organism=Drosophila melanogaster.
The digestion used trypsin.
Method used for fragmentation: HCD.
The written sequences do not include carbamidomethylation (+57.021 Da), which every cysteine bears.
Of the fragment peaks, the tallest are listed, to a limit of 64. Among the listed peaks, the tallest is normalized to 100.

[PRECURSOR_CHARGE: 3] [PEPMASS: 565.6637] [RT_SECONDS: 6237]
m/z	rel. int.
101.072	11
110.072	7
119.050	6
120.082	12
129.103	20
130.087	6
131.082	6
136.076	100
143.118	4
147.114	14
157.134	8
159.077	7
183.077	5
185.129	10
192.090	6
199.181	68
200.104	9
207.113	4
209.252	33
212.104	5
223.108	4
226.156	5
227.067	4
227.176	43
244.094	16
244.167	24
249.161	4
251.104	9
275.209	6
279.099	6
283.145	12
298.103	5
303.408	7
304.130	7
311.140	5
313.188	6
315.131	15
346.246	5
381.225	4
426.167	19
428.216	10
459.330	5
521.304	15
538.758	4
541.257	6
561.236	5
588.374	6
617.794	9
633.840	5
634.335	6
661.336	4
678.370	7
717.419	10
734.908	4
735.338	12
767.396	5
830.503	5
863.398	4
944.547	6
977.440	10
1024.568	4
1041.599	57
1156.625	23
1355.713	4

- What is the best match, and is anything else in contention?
  ILIAQDPNLEELAKK
Confidence: confident, 99%

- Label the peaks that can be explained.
  a(2) = 199.18 | y(9) = 1041.60 | b(2) = 227.18 | y(10) = 1156.63 | y(1)-H2O = 129.10 | y(9)²⁺ = 521.30 | int(AQD) = 315.13 | y(1) = 147.11 | imm. Q = 101.07 | int(IAQD) = 428.22 | y(6) = 717.42 | y(12)²⁺ = 678.37 | int(IAQ) = 313.19 | y(1)-NH3 = 130.09 | y(11)-NH3²⁺ = 634.34 | y(5) = 588.37 | y(8) = 944.55 | y(2) = 275.21 | y(11)-H2O²⁺ = 633.84 | y(7) = 830.50 | y(4) = 459.33 | y(3) = 346.25 | y(13)²⁺ = 734.91 | y(12) = 1355.71 | y(9)-NH3 = 1024.57
Probable co-eluting peptide: YFDYLSAYSAVNQGHCHPK, 4+, precursor 565.01. Ions: y(2) = 244.17 | b(2) = 311.14 | y(3) = 381.23 | b(3) = 426.17 | y(4) = 541.26 | y(6) = 735.34 | y(7) = 863.40 | y(8) = 977.44